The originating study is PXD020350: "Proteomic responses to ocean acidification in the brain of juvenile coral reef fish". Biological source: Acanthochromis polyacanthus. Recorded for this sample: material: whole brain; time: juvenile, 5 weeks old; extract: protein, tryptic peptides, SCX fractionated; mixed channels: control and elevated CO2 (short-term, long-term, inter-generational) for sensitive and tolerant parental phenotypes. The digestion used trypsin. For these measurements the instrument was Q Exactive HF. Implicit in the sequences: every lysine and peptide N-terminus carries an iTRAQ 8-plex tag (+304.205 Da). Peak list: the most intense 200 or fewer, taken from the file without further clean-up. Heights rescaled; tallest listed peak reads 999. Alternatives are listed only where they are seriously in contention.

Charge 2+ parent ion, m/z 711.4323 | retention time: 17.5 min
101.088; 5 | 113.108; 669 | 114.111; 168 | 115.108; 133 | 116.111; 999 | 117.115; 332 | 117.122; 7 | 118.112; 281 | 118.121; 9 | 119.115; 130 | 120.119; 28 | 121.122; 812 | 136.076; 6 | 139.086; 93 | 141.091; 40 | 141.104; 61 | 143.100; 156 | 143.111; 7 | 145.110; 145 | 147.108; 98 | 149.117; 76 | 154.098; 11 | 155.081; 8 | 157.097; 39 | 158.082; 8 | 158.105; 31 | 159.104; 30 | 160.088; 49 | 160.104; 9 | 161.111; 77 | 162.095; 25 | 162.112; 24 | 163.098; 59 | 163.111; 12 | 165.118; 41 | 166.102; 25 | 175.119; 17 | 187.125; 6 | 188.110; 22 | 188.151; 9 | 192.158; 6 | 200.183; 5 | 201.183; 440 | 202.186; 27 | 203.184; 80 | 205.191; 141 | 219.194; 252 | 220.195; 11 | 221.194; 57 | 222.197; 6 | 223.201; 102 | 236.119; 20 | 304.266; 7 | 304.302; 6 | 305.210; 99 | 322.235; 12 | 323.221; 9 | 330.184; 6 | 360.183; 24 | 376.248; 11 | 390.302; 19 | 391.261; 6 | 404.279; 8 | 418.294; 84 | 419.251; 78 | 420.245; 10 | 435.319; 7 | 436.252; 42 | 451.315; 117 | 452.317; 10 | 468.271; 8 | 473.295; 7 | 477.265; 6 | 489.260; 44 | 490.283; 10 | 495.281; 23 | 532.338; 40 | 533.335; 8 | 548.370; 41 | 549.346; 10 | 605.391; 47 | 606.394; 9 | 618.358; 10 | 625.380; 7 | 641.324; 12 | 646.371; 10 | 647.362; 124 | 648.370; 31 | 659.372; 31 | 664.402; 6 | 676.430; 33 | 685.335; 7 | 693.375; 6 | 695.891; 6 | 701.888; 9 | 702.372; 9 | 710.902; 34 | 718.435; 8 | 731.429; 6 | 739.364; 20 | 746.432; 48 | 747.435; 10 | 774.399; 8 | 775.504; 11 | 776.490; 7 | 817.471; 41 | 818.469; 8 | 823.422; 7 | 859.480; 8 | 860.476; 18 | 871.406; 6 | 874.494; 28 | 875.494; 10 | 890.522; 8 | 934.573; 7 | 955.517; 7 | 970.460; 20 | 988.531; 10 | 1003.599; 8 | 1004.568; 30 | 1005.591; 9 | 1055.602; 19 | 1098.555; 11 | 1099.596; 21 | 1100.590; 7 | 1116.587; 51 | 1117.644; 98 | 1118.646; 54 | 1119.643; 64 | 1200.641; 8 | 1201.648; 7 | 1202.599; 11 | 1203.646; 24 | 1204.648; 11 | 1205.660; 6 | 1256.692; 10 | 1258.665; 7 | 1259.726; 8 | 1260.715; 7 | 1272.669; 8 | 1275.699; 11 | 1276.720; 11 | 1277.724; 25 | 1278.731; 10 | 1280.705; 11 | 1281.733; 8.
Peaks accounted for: y1 +K 451.315; y2 +P 548.370; y3 +G 605.391; y4 +A 676.430; y5 +V 775.504; y6 +D 890.522; y7 +N 1004.568; b1 +L 418.294; b2 +N 532.338; b3 +D 647.362; b4 +V 746.432; b5 +A 817.471; b6 +G 874.494; a1 390.302; a4 718.435; cleaved tag 305.210; tag reporter 113.108; tag reporter 114.111; tag reporter 115.108; tag reporter 116.111; tag reporter 117.115; tag reporter 117.122; tag reporter 118.112; tag reporter 118.121; tag reporter 119.115; tag reporter 120.119; tag reporter 121.122; y1 iso1 452.317; y3 iso1 606.394; b3 iso1 648.370; b4 iso1 747.435; b5 iso1 818.469; b6 iso1 875.494
First choice: LNDVAGPK (prob. 0.99)
Calculated mass: 1420.8499 Da; Error: +0.1 ppm; Cleavages seen: 7 of 7; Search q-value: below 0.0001; Protein's organism: Acanthochromis polyacanthus; Neutral mass: 1420.850 Da; Stretches of unproven order: none